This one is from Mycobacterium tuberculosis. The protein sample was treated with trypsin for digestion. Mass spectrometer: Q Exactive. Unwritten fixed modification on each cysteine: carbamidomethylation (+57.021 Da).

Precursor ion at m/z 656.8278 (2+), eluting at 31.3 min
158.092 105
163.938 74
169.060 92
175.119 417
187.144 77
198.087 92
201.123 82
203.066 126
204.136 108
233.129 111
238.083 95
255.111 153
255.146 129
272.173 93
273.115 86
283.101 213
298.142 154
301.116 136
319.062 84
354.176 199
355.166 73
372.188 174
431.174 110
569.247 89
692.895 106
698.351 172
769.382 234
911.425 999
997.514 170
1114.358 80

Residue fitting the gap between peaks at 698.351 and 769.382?
The gap is 71.031, which matches alanine (A), residue mass 71.037.

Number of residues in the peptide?
A total of 12 residues.

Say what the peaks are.
y1-NH3 = 158.092; y1 = 175.119; b2 = 203.066; y2-NH3 = 273.115; b3-H2O = 298.142; y3-NH3 = 372.188; b4 = 431.174; y6 = 698.351; y7 = 769.382; y9 = 997.514

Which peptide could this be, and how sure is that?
{"DSIDIATHAVDR": "99%"}

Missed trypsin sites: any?
None present.